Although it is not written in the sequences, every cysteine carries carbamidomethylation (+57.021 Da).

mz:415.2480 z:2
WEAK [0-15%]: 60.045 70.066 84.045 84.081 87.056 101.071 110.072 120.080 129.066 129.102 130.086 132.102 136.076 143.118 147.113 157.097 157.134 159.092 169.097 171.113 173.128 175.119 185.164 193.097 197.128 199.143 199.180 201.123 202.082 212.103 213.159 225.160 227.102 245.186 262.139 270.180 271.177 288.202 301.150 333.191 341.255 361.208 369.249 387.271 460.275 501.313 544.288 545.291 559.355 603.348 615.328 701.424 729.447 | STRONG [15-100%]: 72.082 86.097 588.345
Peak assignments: 175.119 = y_1; 288.202 = y_2; 387.271 = y_3; 501.313 = y_4; 588.345 = y_5; 701.424 = y_6; 129.066 = b_2; 271.177 = y_2-NH3; 101.071 = a_2; 173.128 = internal LS-CO; 185.164 = internal VI-CO; 201.123 = internal LS; 202.082 = internal SN; 213.159 = internal VI; 301.150 = internal SNV; 60.045 = immonium S; 72.082 = immonium V; 86.097 = immonium L/I; 87.056 = immonium N
ID: GALSNVIR
Estimated probability: 70%
Other possibilities: GALSNVLR (confidence 25%)
The I/L forms fit the peaks equally well.
Likely co-fragmented peptide: VGLVVVDK (2+, m/z 414.76): 147.113 = y_1; 157.097 = b_2; 262.139 = y_2; 270.180 = b_3; 361.208 = y_3; 369.249 = b_4; 460.275 = y_4; 729.447 = y_7

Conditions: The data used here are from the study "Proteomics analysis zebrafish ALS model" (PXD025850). The sample was prepared from Danio rerio. Larvae lysed, TCA/acetone precipitation, urea, DTT reduction, iodoacetamide alkylation, trypsin digestion, C18 ZipTip cleanup; Easy-nLC II nanoLC on C18 column coupled to Q Exactive, data-dependent top17, 140 min gradient. Experimental condition: material: whole larvae; time: 6 days post fertilization. The peptides result from digestion with trypsin. Measured on Q Exactive.